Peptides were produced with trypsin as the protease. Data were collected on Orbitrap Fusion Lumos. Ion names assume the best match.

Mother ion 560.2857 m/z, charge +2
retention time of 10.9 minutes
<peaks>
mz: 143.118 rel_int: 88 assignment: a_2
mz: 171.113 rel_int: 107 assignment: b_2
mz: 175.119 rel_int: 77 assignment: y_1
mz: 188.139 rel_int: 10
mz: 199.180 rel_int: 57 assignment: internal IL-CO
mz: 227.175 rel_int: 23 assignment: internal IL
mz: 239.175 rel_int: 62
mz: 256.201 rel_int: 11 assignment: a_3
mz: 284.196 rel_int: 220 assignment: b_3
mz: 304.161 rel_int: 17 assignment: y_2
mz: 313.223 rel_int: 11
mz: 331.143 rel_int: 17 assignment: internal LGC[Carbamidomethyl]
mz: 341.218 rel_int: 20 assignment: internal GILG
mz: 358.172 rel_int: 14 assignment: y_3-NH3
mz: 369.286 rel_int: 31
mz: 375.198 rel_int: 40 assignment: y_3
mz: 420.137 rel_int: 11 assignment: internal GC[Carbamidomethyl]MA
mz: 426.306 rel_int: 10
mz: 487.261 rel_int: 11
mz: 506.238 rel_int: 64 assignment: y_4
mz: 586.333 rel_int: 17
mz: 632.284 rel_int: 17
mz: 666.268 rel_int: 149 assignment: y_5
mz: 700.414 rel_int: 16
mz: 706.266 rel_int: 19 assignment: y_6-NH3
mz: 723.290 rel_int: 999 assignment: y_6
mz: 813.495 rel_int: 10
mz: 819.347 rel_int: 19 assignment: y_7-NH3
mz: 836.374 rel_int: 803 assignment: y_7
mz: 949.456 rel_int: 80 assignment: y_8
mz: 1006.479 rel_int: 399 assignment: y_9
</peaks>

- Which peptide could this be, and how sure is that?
  IGILGC[Carbamidomethyl]MAER
Assignment confidence: 99%

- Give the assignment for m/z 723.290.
  You are looking at y_6 at m/z 723.290, which corresponds to the last 6 residues (GCMAER), charge 1+.